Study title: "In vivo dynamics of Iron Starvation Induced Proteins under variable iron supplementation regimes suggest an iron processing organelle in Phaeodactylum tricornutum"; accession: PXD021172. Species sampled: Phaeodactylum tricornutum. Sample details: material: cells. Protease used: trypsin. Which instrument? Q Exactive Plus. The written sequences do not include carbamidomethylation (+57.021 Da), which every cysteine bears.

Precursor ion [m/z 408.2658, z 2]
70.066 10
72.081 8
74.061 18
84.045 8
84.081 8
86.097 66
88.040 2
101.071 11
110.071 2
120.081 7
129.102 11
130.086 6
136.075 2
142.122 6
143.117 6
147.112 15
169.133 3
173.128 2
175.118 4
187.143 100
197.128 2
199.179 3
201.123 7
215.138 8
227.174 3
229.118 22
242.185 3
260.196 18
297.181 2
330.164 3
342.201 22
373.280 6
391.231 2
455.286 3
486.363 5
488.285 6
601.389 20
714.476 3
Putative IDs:
- TIDLLLK (almost certain)
Mods: none
Theoretical neutral mass: 814.5164 Da
Precursor error: +0.8 ppm
Bond coverage: 6 of 6
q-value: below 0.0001
Taxon: Phaeodactylum tricornutum
Order taken from the database: none
Ions assigned:
147.112  y1
260.196  y2
373.280  y3
486.363  y4
601.389  y5
714.476  y6
215.138  b2
330.164  b3
129.102  y1-18
130.086  y1-17
242.185  y2-18
197.128  b2-18
74.061  a1
187.143  a2
199.179  int. LL-28
201.123  int. ID-28
227.174  int. LL
229.118  int. ID
342.201  int. IDL
455.286  int. IDLL
84.081  imm. K-17
86.097  imm. L/I
88.040  imm. D